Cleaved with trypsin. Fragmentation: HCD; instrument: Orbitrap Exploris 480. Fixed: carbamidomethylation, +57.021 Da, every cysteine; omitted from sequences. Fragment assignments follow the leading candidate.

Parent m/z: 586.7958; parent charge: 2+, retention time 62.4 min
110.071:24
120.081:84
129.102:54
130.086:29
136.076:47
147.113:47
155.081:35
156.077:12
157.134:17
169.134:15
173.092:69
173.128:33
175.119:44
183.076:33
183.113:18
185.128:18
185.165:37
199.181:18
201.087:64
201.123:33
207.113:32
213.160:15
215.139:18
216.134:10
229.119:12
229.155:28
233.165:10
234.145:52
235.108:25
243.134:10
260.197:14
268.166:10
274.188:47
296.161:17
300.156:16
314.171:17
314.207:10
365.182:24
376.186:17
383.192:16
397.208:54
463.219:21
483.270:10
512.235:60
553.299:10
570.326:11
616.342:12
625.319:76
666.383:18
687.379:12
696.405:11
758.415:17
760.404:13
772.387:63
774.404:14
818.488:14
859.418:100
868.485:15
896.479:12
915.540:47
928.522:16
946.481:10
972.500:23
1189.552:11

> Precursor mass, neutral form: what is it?
Mass (neutral) 1171.577 Da, computed as (m/z − 1.00728) × 2.

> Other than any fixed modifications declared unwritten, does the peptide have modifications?
No modification to report.

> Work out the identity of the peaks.
y1 +K at 147.113, y2 +S at 234.145, y3 +Y at 397.208, y4 +D at 512.235, y5 +L at 625.319, y6 +F at 772.387, y7 +S at 859.418, y8 +L at 972.500, b2 +EA at 201.087, b3 +L at 314.171, y1-H2O at 129.102, y1-NH3 at 130.086, y2-H2O at 216.134, b2-H2O at 183.076, b3-H2O at 296.161, b4-H2O at 383.192, a2 at 173.092, int AL-CO at 157.134, int LS-CO at 173.128, int LS-H2O at 183.113, int AL at 185.128, int LS at 201.123, int SF-CO at 207.113, int LD at 229.119, int SF at 235.108, int FLD at 376.186, int SFLD at 463.219, imm. F at 120.081, imm. Y at 136.076

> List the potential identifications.
EALSFLDYSK
Confidence in the match: very strong

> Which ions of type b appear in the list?
b2 and b3.

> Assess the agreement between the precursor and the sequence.
Error +0.8 ppm vs. calculated m/z 586.7953.

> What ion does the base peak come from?
m/z: 859.418 | Ion: y7 | Description: the last 7 residues (SFLDYSK), charge 1+